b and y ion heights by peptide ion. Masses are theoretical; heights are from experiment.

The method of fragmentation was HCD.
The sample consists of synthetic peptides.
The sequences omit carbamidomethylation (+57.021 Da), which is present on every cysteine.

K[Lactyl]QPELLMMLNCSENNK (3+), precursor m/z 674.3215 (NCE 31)
147.113:27 y1
261.156:15 y2
329.182:61 b2
375.199:30 y3
456.747:3 b7^2+
504.241:15 y4
555.277:21 b4
591.273:34 y5
668.361:41 b5
781.445:100 b6
912.486:52 b7
978.431:9 y8
1043.526:30 b8
1109.471:2 y9

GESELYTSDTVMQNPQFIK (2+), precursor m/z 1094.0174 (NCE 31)
147.113:19 y1
187.071:28 b2
260.197:13 y2
274.103:49 b3
403.146:17 b4
407.265:9 y3
516.230:31 b5
535.324:4 y4
632.377:100 y5
679.293:7 b6
704.350:7 y12^2+
746.420:42 y6
867.373:10 b8
874.478:16 y7
982.400:2 b9
1000.985:11 y17^2+
1005.519:45 y8
1104.587:24 y9
1182.516:5 b11
1205.635:4 y10
1313.557:10 b12
1320.662:2 y11
1407.694:29 y12
1441.615:14 b13
1508.741:51 y13
1671.805:10 y14

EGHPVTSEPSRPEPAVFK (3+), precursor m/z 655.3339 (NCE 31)
147.113:39 y1
187.071:17 b2
197.128:10 y3^2+
294.181:42 y2
324.130:73 b3
393.250:1 y3
419.190:5 b8^2+
520.251:6 b5
561.340:1 y5
564.314:5 y10^2+
672.351:2 y12^2+
702.331:2 b13^2+
708.331:2 b7
722.875:14 y13^2+
772.409:9 y14^2+
786.376:13 b15^2+
787.435:27 y7
820.936:100 y15^2+
835.910:14 b16^2+
837.374:3 b8
909.444:7 b17^2+
1030.568:1 y9
1127.621:5 y10
1256.663:3 y11
1343.695:1 y12
1444.743:3 y13

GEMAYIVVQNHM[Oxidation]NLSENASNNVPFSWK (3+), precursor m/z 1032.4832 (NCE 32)
147.113:61 y1
187.071:25 b2
318.112:26 b3
333.192:28 y2
382.211:9 y6^2+
389.149:25 b4
420.224:42 y3
552.212:20 b5
567.293:26 y4
575.288:15 y10^2+
664.345:100 y5
763.414:4 y6
916.919:6 b16^2+
927.428:5 y16^2+
991.492:7 b9
991.500:7 y8
995.957:1 y17^2+
1009.459:3 b18^2+
1052.975:17 b19^2+
1052.979:17 y18^2+
1078.532:40 y9
1149.569:16 y10
1166.542:53 y20^2+
1216.077:20 y21^2+
1216.552:49 b22^2+
1242.594:3 b11
1263.612:27 y11
1272.619:63 y22^2+
1389.669:9 y24^2+
1392.654:10 y12
1479.686:7 y13
1503.672:13 b13
1706.813:1 y15
1853.849:1 y16

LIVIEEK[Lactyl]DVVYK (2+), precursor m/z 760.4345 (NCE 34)
147.113:43 y1
227.175:100 b2
310.176:23 y2
326.244:36 b3
409.245:10 y3
508.313:14 y4
623.340:7 y5
823.456:9 y6
952.499:20 y7
1081.541:17 y8
1194.625:17 y9
1293.694:8 y10

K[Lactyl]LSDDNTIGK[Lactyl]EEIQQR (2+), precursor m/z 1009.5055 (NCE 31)
175.119:17 y1
303.178:14 y2
314.207:31 b2
401.239:19 b3
431.236:32 y3
516.266:3 b4
544.320:15 y4
631.293:11 b5
637.341:1 y10^2+
673.363:24 y5
745.336:8 b6
802.405:39 y6
846.384:11 b7
852.905:1 y14^2+
959.468:3 b8
1002.521:18 y7
1016.490:5 b9
1059.543:100 y8
1172.627:31 y9
1273.675:17 y10
1345.648:2 b11
1387.718:10 y11
1474.691:3 b12
1502.745:7 y12
1587.775:1 b13
1617.771:8 y13
1704.803:20 y14
1715.833:1 b14
1817.888:1 y15
1843.892:1 b15

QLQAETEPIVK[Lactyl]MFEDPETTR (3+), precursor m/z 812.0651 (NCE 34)
175.119:17 y1
242.150:8 b2
276.167:3 y2
302.158:3 y5^2+
370.208:8 b3
377.214:7 y3
441.246:3 b4
506.257:3 y4
570.288:4 b5
603.310:100 y5
671.336:4 b6
718.337:16 y6
794.408:3 b13^2+
800.378:21 b7
847.379:18 y7
994.448:34 y8
1010.515:6 b9
1109.584:4 b10
1125.488:30 y9
1325.604:14 y10
1424.673:7 y11

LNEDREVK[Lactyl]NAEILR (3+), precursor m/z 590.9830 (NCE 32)
175.119:100 y1
228.134:30 b2
288.203:27 y2
357.177:5 b3
358.208:3 y6^2+
379.177:2 b6^2+
401.287:49 y3
458.267:8 y7^2+
528.770:23 b8^2+
530.330:83 y4
585.791:6 b9^2+
601.367:21 y5
707.886:36 y11^2+
715.410:37 y6
757.348:22 b6
772.407:33 y12^2+
798.915:8 b13^2+
829.429:86 y13^2+
856.416:86 b7
915.526:3 y7
1056.532:2 b8
1143.637:5 y9

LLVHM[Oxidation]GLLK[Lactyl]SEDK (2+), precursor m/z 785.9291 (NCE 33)
147.113:40 y1
227.175:77 b2
262.140:63 y2
326.244:7 b3
391.182:9 y3
463.303:35 b4
478.214:65 y4
610.338:10 b5
623.311:100 y10^2+
667.360:9 b6
672.845:29 y11^2+
678.330:38 y5
729.387:13 y12^2+
780.444:14 b7
791.415:31 y6
893.528:21 b8
904.499:8 y7
961.520:90 y8
1093.644:12 b9
1108.555:54 y9
1245.614:29 y10
1344.683:11 y11

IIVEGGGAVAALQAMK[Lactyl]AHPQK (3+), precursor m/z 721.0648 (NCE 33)
147.113:12 y1
227.175:100 b2
275.171:4 y2
326.244:8 b3
372.224:34 y3
509.283:13 y4
555.790:3 y9^2+
580.320:7 y5
683.369:8 y12^2+
732.903:5 y13^2+
780.436:12 y6
825.443:5 y16^2+
853.954:11 y17^2+
911.477:19 y7
918.475:8 y18^2+
968.009:10 y19^2+
982.514:30 y8
1110.572:38 y9
1223.656:31 y10
1294.694:29 y11
1365.731:35 y12
1464.799:8 y13

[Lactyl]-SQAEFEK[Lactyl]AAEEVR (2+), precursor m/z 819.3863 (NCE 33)
175.119:100 y1
274.187:37 y2
403.230:33 y3
532.273:29 y4
603.310:56 y5
674.347:60 y6
874.463:43 y7
1003.505:39 y8
1150.574:59 y9
1279.616:15 y10

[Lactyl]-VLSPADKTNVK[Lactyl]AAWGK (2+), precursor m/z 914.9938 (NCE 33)
147.113:18 y1
172.097:17 b1
204.134:100 y2
285.181:71 b2
372.213:30 b3
390.214:80 y3
461.251:53 y4
532.288:62 y5
732.404:54 y6
813.430:3 b14^2+
831.472:14 y7
945.515:13 y8